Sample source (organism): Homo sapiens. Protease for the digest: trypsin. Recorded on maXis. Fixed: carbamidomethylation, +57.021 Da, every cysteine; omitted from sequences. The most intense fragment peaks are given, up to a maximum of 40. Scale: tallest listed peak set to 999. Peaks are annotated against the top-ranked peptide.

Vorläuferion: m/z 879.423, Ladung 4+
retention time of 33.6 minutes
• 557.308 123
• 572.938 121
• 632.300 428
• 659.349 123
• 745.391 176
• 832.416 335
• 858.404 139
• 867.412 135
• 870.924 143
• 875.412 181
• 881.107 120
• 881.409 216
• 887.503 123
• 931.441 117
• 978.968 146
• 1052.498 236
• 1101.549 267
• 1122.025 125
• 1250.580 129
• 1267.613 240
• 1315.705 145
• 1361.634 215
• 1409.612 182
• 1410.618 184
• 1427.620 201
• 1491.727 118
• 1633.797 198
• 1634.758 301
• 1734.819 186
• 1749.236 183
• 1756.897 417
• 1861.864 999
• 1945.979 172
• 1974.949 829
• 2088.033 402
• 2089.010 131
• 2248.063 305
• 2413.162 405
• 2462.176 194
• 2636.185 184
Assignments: y5 (632.300), y6 (745.391), y7 (832.416), b17-H2O^2+ (858.404), b17^2+ (867.412), b18^2+ (931.441), b19-H2O^2+ (978.968), y9 (1052.498), b13 (1361.634), y12-H2O (1409.612), y12-H2O isotope (1410.618), y12 (1427.620), b18 (1861.864), b19 (1974.949), b20 (2088.033), b21 (2248.063)
Peptide: NGHSESSGLIHLEGDTVQIICNTGYSLQNNEK
How sure: 0.90
Modified residues: only the fixed ones | Theoretical neutral mass: 3513.6430 Da | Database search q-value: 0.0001 | Taxon: Homo sapiens | Observed mass: 3513.663 Da | Residues whose order the peaks leave open: N1-E13, G14-V17, N22-T23, G24-Y25, Q28-K32